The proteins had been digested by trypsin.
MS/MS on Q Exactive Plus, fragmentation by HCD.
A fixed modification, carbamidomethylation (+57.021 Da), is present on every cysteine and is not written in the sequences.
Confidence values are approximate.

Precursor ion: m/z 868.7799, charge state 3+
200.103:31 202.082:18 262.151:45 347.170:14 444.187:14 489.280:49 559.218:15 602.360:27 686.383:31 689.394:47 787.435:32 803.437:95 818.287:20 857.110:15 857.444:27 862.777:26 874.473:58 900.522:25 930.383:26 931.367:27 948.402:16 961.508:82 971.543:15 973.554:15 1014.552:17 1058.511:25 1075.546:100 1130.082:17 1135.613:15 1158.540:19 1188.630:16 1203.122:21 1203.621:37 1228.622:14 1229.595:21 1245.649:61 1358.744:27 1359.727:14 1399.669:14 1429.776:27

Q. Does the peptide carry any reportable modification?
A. The answer is no.

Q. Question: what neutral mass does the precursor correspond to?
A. M = (m/z − 1.00728) × 3 = 2603.318 Da.

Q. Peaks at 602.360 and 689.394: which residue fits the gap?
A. The two peaks differ by 87.034; this matches serine (S), residue mass 87.032.

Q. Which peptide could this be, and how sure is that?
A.
1. QAFDDEELKVALGLNSANSINISR 0.99

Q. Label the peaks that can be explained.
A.
- 1075.546: y10
- 803.437: y7
- 961.508: y9
- 1245.649: y12
- 874.473: y8
- 489.280: y4
- 689.394: y6
- 262.151: y2
- 1203.621: y22^2+ isotope
- 200.103: b2
- 857.444: y8-NH3
- 1429.776: y14
- 1358.744: y13
- 931.367: b8-NH3
- 602.360: y5
- 930.383: b8-H2O
- 862.777: parent-H2O^3+
- 1203.122: y22^2+
- 818.287: b7-NH3
- 1158.540: b10-NH3
- 202.082: int NS
- 1014.552: y19^2+
- 948.402: b8
- 1188.630: y11
- 559.218: b5-H2O
- 444.187: b4-H2O
- 347.170: b3
- 1399.669: b13-NH3
- 1228.622: y12-NH3

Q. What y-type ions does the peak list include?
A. y2, y4, y5, y6, y7, y8, y9, y10, y11, y12, y13, y14, y19 and y22.

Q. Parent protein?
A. Threonine synthase (thrC, P00934), residues 195 to 218.

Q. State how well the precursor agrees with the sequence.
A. Expected m/z 868.7803; deviation -0.5 ppm.